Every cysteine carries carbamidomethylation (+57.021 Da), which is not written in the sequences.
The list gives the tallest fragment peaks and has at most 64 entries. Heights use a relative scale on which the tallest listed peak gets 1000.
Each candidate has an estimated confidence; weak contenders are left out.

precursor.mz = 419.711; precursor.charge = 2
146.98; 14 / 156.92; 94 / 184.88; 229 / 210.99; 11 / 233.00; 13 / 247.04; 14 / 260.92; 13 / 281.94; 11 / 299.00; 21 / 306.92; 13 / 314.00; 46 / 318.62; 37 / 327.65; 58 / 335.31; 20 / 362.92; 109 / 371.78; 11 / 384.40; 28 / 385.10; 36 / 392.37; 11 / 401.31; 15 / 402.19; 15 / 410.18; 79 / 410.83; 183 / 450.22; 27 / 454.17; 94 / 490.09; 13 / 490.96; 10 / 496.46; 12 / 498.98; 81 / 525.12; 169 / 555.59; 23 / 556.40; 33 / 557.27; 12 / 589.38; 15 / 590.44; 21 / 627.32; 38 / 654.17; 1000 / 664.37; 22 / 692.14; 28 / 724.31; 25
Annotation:
454.17 y3 +FCK
525.12 y4 +A
654.17 y5 +E
327.65 y5++
184.88 b2 +AI
314.00 b3 +E
385.10 b4 +A
692.14 b6 +FC
156.92 a2
410.83 p-H2O++
Shortlist:
- AIEAFCK | 0.99
Mods: only the fixed ones | Chemical formula: C37H59N9O11S | Share of listed intensity explained: 72% | Backbone bonds with an ion: 4 of 6 | Observed mass: 837.407 Da | Residues the ladder does not order: A1-I2, F5-C6

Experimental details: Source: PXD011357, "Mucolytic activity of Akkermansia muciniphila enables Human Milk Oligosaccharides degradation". Sample species: Akkermansia muciniphila ATCC BAA-835. The sample: strain: Muc T (ATCC BAA-835); material: cells; genotype: wild type; medium: basal medium with 0.5% purified mucin; time: 15 h. The proteins had been digested by trypsin. Instrument = LTQ Orbitrap; fragmentation = CID. Fragment masses are of low resolution, good to about 0.5 m/z.